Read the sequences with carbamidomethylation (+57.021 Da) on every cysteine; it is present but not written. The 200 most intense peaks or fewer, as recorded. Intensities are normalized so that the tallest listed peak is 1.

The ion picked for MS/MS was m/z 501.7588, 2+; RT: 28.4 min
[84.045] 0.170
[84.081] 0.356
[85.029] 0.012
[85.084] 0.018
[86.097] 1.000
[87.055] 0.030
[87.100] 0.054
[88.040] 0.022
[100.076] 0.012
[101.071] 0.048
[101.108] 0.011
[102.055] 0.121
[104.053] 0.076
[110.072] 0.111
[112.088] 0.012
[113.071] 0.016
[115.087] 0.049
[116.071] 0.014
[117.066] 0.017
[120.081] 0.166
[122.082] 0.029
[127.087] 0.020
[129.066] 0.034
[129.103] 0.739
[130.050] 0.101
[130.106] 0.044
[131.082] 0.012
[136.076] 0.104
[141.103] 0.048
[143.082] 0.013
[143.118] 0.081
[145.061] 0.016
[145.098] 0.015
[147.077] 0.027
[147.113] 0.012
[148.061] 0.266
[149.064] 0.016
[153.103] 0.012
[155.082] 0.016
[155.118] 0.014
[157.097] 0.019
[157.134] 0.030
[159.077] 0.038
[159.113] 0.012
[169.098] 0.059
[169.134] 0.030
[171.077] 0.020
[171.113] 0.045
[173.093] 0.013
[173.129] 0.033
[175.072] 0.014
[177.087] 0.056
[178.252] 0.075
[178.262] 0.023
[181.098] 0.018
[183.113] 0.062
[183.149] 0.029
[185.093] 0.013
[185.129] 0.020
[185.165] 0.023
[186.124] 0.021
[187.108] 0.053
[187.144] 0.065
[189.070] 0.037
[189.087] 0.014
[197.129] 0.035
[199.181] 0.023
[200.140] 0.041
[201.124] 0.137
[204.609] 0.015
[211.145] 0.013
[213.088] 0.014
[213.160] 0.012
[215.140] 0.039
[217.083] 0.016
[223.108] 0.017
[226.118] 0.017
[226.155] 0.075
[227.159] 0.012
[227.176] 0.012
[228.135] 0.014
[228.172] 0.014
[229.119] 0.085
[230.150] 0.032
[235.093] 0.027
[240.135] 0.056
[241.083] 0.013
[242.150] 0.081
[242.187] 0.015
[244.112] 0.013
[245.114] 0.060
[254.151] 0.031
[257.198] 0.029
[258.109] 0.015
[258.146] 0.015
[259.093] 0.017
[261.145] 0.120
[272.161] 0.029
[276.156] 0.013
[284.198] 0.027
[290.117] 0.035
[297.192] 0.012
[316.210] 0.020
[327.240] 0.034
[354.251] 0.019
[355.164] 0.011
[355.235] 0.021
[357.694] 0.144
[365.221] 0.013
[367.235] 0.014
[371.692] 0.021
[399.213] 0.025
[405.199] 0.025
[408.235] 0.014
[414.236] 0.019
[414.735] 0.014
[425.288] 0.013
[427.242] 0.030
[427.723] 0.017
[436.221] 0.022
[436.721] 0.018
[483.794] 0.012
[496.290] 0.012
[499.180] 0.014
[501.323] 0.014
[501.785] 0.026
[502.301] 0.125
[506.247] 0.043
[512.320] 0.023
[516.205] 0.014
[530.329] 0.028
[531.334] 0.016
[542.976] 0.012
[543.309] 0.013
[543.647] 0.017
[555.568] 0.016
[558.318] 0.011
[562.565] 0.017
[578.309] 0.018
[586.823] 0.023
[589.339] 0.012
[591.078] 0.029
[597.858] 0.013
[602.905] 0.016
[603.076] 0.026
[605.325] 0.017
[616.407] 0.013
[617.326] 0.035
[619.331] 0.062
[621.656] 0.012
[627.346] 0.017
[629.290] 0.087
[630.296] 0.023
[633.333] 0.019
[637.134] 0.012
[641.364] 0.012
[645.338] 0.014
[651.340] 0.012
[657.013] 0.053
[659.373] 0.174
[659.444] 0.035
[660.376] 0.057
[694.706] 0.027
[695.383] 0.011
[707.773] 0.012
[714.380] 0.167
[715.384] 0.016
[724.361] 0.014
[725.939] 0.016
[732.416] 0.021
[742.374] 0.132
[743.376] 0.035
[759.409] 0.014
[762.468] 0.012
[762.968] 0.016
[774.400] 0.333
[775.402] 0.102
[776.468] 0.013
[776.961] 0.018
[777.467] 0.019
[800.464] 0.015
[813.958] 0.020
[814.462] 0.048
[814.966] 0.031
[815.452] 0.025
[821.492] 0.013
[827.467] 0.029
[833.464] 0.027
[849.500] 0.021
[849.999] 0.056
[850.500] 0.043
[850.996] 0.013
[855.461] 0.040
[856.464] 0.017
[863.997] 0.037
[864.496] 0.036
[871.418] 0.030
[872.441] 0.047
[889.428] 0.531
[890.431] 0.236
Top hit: IDDERILE
How sure: high
Modified residues: none | Elemental formula: C42H71N11O17 | Matched intensity: 42% | Bond coverage: 7 of 7 | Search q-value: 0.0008 | Species: Homo sapiens
Ions assigned: {"86.10": "immonium L/I", "889.43": "y7", "774.40": "y6", "148.06": "y1", "890.43": "y7 isotope", "659.37": "y5", "84.05": "immonium E-H2O", "714.38": "a6", "201.12": "a2", "742.37": "b6", "102.06": "immonium E", "261.15": "y2", "775.40": "y6 isotope", "130.05": "y1-H2O", "629.29": "b5", "229.12": "b2", "660.38": "y5 isotope", "87.10": "immonium L/I isotope", "855.46": "b7", "743.38": "b6 isotope", "871.42": "y7-H2O", "827.47": "a7", "530.33": "y4", "512.32": "y4-H2O", "630.30": "b5 isotope", "88.04": "immonium D", "371.69": "b6²⁺", "856.46": "b7 isotope", "531.33": "y4 isotope", "715.38": "a6 isotope", "149.06": "y1 isotope", "516.21": "internal-DDER", "724.36": "b6-H2O", "641.36": "y5-H2O", "112.09": "immonium R-NH3"}

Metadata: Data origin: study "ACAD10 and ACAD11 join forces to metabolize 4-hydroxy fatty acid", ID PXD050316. The sample was taken from Homo sapiens. The sample: material: cell lysate affinity pull-down; extract: anti-HA pull-down. Cleavage enzyme: Glu-C. These are HCD spectra acquired on Orbitrap Fusion Lumos.